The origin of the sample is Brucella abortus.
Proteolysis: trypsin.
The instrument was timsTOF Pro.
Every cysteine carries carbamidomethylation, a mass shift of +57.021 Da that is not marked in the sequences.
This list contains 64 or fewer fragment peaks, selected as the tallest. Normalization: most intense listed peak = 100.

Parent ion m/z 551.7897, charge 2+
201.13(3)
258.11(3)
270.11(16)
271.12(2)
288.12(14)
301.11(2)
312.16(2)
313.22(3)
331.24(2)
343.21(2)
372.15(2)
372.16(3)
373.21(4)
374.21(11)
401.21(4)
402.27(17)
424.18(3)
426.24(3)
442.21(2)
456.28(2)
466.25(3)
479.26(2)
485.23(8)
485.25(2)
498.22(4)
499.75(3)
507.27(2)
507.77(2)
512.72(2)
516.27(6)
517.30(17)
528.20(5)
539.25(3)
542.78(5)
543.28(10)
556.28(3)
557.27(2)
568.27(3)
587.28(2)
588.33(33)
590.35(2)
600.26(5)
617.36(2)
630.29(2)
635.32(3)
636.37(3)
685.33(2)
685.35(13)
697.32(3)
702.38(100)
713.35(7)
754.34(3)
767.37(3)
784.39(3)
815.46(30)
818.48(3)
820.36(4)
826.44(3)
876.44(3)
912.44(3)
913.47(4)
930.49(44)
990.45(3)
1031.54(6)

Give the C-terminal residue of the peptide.
K, that is, lysine.

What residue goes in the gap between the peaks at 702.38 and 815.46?
Gap 113.08: leucine or isoleucine (L/I), residue mass 113.08.

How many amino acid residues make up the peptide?
11 residues.

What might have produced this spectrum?
1. ATDINADALAK: high

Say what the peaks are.
258.11  int(ADA)
270.11  b3-H2O
288.12  b3
301.11  int(NAD)
331.24  y3
373.21  a4
401.21  b4
402.27  y4
498.22  b5-NH3
507.27  y10-H2O^2+
516.27  y10^2+
517.30  y5
542.78  prec-H2O^2+
543.28  prec-NH3^2+
568.27  b6-H2O
588.33  y6
685.35  y7-NH3
702.38  y7
754.34  b8-H2O
815.46  y8
913.47  y9-NH3
930.49  y9
1031.54  y10

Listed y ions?
y3, y4, y5, y6, y7, y8, y9 and y10.

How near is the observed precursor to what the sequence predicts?
Calc. m/z 551.7906, error -1.6 ppm.

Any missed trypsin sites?
Count: 0.

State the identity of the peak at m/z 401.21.
m/z 401.21, ion b4, the first 4 residues (ATDI), charge 1+.